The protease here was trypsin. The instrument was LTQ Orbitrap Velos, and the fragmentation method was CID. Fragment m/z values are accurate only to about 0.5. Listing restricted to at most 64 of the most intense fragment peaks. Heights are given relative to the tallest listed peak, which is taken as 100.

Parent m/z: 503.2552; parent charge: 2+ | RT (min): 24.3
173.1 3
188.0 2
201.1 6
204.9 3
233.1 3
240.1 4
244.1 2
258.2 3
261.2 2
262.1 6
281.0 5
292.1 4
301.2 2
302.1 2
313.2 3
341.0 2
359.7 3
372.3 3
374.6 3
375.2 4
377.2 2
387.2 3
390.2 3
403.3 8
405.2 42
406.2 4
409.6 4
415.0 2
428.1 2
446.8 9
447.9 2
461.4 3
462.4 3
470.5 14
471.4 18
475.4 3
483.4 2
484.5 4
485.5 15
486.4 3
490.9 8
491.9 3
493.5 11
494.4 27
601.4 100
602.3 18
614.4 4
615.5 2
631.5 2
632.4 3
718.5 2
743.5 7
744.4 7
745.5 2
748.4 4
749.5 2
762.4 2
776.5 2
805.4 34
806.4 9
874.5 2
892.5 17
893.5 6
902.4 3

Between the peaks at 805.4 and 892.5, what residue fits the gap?
The observed gap, 87.1, agrees with the residue mass of serine (S), 87.0.

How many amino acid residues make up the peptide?
9 residues in total.

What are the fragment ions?
262.1 = y2 +SR, 375.2 = y3 +I, 601.4 = y5 +PE, 301.2 = y5^2, 748.4 = y6 +M(ox), 805.4 = y7 +G, 403.3 = y7^2, 892.5 = y8 +S, 446.8 = y8^2, 201.1 = b2 +IS, 258.2 = b3 +G, 405.2 = b4 +M(ox), 744.4 = b7 +PEI, 874.5 = y8-H2O, 240.1 = b3-H2O, 387.2 = b4-H2O, 173.1 = a2, 494.4 = prec-H2O^2, 406.2 = b4+i, 602.3 = y5+i, 745.5 = b7+i, 749.5 = y6+i, 806.4 = y7+i, 893.5 = y8+i

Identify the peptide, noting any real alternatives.
  ISGM(ox)PEISR (firm)

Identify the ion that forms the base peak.
Assignment for m/z 601.4: y5, i.e. the last 5 residues (PEISR), charge 1+.

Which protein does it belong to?
Probable butyrate kinase (buk, Q18CK3), residues 144 to 152.

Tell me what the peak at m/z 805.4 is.
The ion y7 accounts for m/z 805.4: the last 7 residues (GMPEISR), charge 1+.

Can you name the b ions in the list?
b2, b3, b4 and b7.